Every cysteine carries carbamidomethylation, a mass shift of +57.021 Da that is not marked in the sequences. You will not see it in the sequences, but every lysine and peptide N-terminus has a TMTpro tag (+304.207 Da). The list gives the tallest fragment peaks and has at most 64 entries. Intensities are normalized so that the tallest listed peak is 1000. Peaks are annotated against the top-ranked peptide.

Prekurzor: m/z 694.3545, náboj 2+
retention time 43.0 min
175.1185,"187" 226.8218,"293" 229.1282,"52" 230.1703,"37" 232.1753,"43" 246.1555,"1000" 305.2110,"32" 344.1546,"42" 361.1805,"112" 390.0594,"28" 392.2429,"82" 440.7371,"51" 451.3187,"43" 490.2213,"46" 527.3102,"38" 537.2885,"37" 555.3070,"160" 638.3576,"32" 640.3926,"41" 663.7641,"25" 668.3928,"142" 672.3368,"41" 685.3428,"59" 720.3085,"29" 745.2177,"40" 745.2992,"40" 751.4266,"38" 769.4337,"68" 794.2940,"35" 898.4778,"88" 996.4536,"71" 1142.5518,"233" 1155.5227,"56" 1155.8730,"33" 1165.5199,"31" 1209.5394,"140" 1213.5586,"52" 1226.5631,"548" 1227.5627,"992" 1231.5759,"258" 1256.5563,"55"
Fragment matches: 246.1555 [y2]; 1142.5518 [b7]; 175.1185 [y1]; 555.3070 [b2]; 668.3928 [b3]; 361.1805 [y3]; 898.4778 [b5]; 392.2429 [b1]; 996.4536 [y8]; 769.4337 [b4]; 685.3428 [parent-H2O++]; 229.1282 [y2-NH3]; 490.2213 [y4]; 344.1546 [y3-NH3]; 640.3926 [a3]; 527.3102 [a2]; 751.4266 [b4-H2O]; 537.2885 [b2-H2O]; 305.2110 [whole tag]; 720.3085 [y6]
ID: SYITEEDAR (confidence 99%)
Share of listed intensity explained: 47%
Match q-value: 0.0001

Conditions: The protease here was trypsin. Tandem mass spectra were obtained on Orbitrap Fusion Lumos.